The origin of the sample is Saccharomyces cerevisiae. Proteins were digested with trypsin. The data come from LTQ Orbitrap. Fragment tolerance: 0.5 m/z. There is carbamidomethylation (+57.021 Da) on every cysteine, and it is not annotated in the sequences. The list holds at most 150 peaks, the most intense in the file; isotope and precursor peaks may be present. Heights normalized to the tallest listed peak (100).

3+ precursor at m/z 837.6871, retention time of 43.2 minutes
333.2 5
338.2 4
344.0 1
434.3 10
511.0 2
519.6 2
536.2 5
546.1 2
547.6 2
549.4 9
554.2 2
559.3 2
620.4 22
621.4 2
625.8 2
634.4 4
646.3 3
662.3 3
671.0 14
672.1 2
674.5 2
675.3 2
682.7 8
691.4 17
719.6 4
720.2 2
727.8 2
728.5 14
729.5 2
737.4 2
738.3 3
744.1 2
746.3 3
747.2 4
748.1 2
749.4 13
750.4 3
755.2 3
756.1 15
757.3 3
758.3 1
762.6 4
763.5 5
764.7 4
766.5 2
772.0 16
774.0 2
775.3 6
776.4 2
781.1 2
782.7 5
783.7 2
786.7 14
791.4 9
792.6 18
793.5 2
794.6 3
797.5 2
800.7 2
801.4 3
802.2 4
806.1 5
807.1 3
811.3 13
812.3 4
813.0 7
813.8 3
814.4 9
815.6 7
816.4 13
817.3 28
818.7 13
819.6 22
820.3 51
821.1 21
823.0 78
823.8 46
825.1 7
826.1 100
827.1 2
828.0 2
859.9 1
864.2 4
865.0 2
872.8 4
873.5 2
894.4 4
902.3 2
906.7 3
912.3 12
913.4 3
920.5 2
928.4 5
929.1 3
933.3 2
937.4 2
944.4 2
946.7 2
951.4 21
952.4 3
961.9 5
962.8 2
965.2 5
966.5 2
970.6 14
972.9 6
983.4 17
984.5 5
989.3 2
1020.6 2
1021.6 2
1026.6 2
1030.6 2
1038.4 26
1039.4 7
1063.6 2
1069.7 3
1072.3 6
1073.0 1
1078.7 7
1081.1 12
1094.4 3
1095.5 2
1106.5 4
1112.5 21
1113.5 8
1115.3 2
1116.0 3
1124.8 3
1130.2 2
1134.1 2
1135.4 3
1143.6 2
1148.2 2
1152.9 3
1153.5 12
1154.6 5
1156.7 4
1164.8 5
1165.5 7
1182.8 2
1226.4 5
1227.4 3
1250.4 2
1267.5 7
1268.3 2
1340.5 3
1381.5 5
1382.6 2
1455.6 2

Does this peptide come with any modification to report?
Negative.

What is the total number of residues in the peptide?
It has 23 residues.

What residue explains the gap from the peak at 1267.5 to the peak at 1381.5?
The gap equals 114.0 and corresponds to asparagine (N), which has a residue mass of 114.0.

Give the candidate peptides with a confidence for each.
EPESEKETAENNDSDSEADTSVK
ID confidence: near certain

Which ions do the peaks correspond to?
333.2 is y3, 434.3 is y4, 549.4 is y5, 620.4 is y6, 621.4 is y6 isotope, 671.0 is b12-H2O(2+), 691.4 is y13(2+), 728.5 is b13-H2O(2+), 749.4 is y7, 750.4 is y7 isotope, 756.1 is y14(2+), 772.0 is b14-H2O(2+), 791.4 is y15(2+), 811.3 is b7-H2O, 912.3 is b8-H2O, 951.4 is y9, 952.4 is y9 isotope, 970.6 is y18(2+), 983.4 is b9-H2O, 1038.4 is y10, 1081.1 is b20-H2O(2+), 1112.5 is b10-H2O, 1153.5 is y11, 1154.6 is y11 isotope, 1267.5 is y12, 1268.3 is y12 isotope, 1381.5 is y13, 1382.6 is y13 isotope

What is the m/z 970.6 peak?
m/z 970.6 is labelled y18(2+), which refers to the last 18 residues (KETAENNDSDSEADTSVK), charge 2+.

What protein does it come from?
Mitochondrial escape protein 2 (YME2, P32843), residues 613 to 635.

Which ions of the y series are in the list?
y3, y4, y5, y6, y7, y9, y10, y11, y12, y13, y14, y15 and y18.

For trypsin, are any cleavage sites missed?
Yes; the enzyme missed 1, after K6.